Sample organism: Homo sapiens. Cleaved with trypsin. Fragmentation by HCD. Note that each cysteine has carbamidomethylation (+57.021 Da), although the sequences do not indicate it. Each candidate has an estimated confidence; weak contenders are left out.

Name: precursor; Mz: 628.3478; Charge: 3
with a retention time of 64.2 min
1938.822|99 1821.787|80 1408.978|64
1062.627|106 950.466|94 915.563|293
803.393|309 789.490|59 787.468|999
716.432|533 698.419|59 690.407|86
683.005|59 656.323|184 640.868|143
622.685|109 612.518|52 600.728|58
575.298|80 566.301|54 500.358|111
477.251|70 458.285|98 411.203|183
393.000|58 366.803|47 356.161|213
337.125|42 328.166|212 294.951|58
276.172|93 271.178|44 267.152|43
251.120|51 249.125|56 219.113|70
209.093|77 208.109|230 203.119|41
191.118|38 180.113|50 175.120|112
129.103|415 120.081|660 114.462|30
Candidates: {"QPFMVAFFKASEVLLR": "very strong"}
Mods: none; Formula: C90H139N21O21S; Precursor mass error: +2.2 ppm; Intensity explained: 70%; Protein match: Bone morphogenetic protein 5 (BMP5, P22003); Location: 298-313; Protein's organism: Homo sapiens; Observed mass: 1882.022 Da; Order taken from the database: Q1-M4, A6-F7, S11-E12, V13-L15
Ion assignments: {"y1": 175.12, "y4": 500.36, "y6": 716.43, "y7": 787.47, "y8": 915.56, "y8²⁺": 458.29, "y9": 1062.63, "y11²⁺": 640.87, "y12²⁺": 690.41, "y2-NH3": 271.18, "y6-H2O": 698.42, "b2-H2O": 208.11, "b2-NH3": 209.09, "b3-NH3": 356.16, "b6-H2O": 656.32, "b7-H2O": 803.39, "b8-H2O": 950.47, "b10-H2O²⁺": 575.30, "AF-CO internal": 191.12, "AF internal": 219.11, "FK internal": 276.17, "immonium F": 120.08}